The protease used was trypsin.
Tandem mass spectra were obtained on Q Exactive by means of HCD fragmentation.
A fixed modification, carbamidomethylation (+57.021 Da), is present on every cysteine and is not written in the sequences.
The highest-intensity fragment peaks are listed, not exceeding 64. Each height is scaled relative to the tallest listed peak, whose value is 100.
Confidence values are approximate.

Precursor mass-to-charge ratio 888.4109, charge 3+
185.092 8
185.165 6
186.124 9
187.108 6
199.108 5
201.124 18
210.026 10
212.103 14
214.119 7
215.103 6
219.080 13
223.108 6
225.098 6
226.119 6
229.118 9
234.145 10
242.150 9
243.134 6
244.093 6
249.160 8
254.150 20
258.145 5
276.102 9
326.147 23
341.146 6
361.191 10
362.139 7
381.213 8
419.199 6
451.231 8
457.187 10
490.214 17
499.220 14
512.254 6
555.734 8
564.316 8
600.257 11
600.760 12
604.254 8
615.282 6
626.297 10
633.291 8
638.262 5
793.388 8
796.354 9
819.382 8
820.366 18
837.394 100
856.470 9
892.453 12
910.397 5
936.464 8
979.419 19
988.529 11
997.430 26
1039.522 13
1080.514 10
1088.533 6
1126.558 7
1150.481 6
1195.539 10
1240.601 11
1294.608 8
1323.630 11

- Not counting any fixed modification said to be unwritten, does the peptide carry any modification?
  Yes, the peptide bears oxidation on M4.

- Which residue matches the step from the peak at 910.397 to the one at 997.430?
  The interval measures 87.033 and matches serine (S), residue mass 87.032.

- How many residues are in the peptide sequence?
  It contains 25 residues.

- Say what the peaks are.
  187.108 is internal SV; 201.124 is internal TV; 212.103 is internal PN; 215.103 is internal DV; 219.080 is internal SM; 234.145 is y2; 242.150 is internal AAV; 254.150 is b3-H2O; 326.147 is internal PNN; 362.139 is internal VM(+15.99)D; 381.213 is y3; 419.199 is b4; 457.187 is internal PNNM; 512.254 is y4; 604.254 is internal PNNMF; 615.282 is b6-H2O; 626.297 is y5; 633.291 is b6; 796.354 is b7; 819.382 is y7-H2O; 820.366 is y7-NH3; 837.394 is y7; 910.397 is b8; 936.464 is y8; 979.419 is b9-H2O; 997.430 is b9; 1080.514 is y10; 1195.539 is y11; 1294.608 is y12

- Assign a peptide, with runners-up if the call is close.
  * ATVM(+15.99)DVYNSMAAVVDGSVPNNMFSK [very strong, 99%]

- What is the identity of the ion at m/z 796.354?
  The peak at m/z 796.354 comes from b7, that is, the first 7 residues (ATVMDVY), charge 1+.